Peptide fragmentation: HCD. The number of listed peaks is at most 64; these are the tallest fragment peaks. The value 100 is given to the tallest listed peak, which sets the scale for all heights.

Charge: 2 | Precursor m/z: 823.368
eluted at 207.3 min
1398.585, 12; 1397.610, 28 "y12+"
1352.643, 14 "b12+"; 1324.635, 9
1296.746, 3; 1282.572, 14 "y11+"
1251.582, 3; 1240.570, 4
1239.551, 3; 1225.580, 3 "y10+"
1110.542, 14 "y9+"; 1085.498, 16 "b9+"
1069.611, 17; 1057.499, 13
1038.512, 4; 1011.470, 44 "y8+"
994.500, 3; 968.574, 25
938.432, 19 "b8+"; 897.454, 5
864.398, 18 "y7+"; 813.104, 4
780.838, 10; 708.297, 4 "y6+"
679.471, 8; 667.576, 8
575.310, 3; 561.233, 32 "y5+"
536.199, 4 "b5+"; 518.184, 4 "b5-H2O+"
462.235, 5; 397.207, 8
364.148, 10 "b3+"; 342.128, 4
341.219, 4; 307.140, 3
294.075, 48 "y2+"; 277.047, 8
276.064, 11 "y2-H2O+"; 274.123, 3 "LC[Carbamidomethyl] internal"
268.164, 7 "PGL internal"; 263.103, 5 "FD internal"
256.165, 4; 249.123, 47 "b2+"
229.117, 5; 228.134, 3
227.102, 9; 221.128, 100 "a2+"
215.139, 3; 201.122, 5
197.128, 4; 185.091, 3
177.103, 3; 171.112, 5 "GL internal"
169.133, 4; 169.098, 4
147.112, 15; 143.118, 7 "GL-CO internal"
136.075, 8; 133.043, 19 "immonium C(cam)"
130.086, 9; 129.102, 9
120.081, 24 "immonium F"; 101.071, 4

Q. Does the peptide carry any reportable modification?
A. Yes, the peptide is modified: carbamidomethylation on C13.

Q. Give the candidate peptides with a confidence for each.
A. TFDGDVFRFPGLC[Carbamidomethyl]D, firm, 99%

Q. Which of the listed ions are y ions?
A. y2, y5, y6, y7, y8, y9, y10, y11 and y12.

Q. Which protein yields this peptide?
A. Mucin-2 (MUC2, Q02817), residues 47 to 60.

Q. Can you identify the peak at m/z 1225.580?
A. The ion observed at m/z 1225.580 is y10+. It represents the last 10 residues (DVFRFPGLCD), charge 1+.